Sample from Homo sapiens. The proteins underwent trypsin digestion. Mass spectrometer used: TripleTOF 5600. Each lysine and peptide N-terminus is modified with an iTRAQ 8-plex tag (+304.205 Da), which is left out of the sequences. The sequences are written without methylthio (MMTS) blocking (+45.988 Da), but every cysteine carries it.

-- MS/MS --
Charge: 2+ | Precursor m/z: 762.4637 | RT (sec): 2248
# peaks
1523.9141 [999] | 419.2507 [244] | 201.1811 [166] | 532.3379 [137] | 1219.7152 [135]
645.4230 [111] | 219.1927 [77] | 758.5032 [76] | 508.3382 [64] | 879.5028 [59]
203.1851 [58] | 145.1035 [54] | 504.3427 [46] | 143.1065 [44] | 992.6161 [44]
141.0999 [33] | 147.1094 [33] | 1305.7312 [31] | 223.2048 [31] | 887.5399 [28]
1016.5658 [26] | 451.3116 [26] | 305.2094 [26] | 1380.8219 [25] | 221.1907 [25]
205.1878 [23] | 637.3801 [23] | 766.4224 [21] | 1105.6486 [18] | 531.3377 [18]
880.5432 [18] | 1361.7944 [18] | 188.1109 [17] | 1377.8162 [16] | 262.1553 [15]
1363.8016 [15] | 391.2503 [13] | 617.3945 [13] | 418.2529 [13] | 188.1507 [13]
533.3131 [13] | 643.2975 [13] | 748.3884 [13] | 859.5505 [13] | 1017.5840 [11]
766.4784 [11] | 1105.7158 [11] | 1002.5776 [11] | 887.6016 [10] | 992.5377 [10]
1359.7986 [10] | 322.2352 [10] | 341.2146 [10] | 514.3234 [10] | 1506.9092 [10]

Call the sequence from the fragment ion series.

The neutral mass of the precursor (m/z 762.4637, 2+) is 1522.913 Da.

y ions: C-terminus first, starting mass water plus a proton (19.018):
y1 451.3116: +432.2938 = K(+304.21)
y2 508.3382: +57.0266 = G
y3 637.3801: +129.0419 = E
y4 766.4224: +129.0423 = E
y5 879.5028: +113.0804 = L/I
From: last y ion; to: whole peptide (MH+); difference: 644.42 = an open gap

b series (read from the N-terminus; start 1.007, a proton):
b1 419.2507: +418.2434 = N with the terminal +304.21
b2 532.3379: +113.0872 = L/I
b3 645.4230: +113.0851 = L/I
b4 758.5032: +113.0802 = L/I
b5 887.5399: +129.0367 = E
How far from the last b ion to MH+ minus water? 618.37 = perhaps K(+304.21) + W (order unknown)

The match is the peptide NIILEEGK. Its calculated mass is 1522.918 Da. The mass differences alone cannot distinguish L from I.

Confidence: 99%
Fragment ions: [(451.3116, "y1 +K"), (508.3382, "y2 +G"), (637.3801, "y3 +E"), (766.4224, "y4 +E"), (879.5028, "y5 +L"), (419.2507, "b1 +N"), (532.3379, "b2 +I"), (645.4230, "b3 +I"), (758.5032, "b4 +L"), (887.5399, "b5 +E"), (514.3234, "b2-H2O"), (504.3427, "a2"), (859.5505, "a5"), (1523.9141, "p"), (305.2094, "whole tag")]